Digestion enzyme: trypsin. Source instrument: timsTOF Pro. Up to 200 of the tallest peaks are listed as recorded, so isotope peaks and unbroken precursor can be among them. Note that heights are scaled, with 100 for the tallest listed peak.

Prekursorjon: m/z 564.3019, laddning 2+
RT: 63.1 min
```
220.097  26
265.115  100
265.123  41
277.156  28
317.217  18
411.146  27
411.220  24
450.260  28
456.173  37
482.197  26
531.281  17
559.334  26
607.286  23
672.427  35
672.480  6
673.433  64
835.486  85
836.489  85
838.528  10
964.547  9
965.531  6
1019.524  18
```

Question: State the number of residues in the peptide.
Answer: Peptide length = 9 residues.

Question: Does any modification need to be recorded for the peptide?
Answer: Modifications to report: none.

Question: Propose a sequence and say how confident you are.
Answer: YEYIIELGK [confident]

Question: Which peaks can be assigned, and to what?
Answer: 265.115 a2, 317.217 y3, 456.173 b3, 559.334 y5, 672.427 y6, 835.486 y7, 836.489 y7 isotope, 964.547 y8

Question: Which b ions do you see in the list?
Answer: b3.

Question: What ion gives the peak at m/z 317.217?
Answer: At m/z 317.217 the ion is y3, which denotes the last 3 residues (LGK), charge 1+.

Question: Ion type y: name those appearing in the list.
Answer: y3, y5, y6, y7 and y8.

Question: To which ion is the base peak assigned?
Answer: What appears at m/z 265.115 is a2, namely the first 2 residues (YE), charge 1+, minus CO.